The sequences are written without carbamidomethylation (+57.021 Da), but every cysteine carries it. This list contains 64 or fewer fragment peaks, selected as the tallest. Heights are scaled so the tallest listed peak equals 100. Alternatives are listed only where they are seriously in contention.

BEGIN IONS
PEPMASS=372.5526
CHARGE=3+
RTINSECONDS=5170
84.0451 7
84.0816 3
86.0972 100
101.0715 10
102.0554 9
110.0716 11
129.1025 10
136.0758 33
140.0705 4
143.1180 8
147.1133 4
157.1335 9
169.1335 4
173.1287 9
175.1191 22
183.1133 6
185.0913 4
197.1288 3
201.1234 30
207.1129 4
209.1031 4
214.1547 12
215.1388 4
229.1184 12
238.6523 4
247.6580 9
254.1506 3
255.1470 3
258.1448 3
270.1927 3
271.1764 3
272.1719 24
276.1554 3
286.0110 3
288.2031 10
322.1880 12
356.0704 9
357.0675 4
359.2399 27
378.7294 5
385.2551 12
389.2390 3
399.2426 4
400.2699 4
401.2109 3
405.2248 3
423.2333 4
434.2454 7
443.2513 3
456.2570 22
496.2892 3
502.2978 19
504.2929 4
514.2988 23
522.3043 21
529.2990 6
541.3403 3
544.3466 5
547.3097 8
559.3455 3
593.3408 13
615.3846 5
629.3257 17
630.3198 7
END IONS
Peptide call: RIEGLGTIEK
Match probability: 98%
Other possibilities: none close
PTMs: none; Formula: C48H86N14O16; Share of listed intensity explained: 30%; Backbone bonds with an ion: 6 of 9; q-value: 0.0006; Precursor neutral mass: 1114.636 Da; Residues the ladder does not order: R1-I2, E3-G4, G6-T7
Annotation:
84.0451 → E-H2O immonium
84.0816 → K-NH3 immonium
86.0972 → L/I immonium
102.0554 → E immonium
129.1025 → y1-H2O
147.1133 → y1
258.1448 → y2-H2O
270.1927 → b2
276.1554 → y2
322.1880 → y6-NH3^2+
389.2390 → y3
456.2570 → b4
529.2990 → y5-H2O
547.3097 → y5
Probable second peptide in the scan: LAHTVAYALR (3+), giving y1 175.1191, y2 288.2031, y3 359.2399, b4 423.2333, b5 522.3043, b6 593.3408

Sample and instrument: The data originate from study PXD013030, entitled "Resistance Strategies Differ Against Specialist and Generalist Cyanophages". Sample conditions: organism: Synechococcus; treatment: cyanophage infection. Protein digestion was performed with trypsin. Instrument and fragmentation method: Q Exactive, HCD.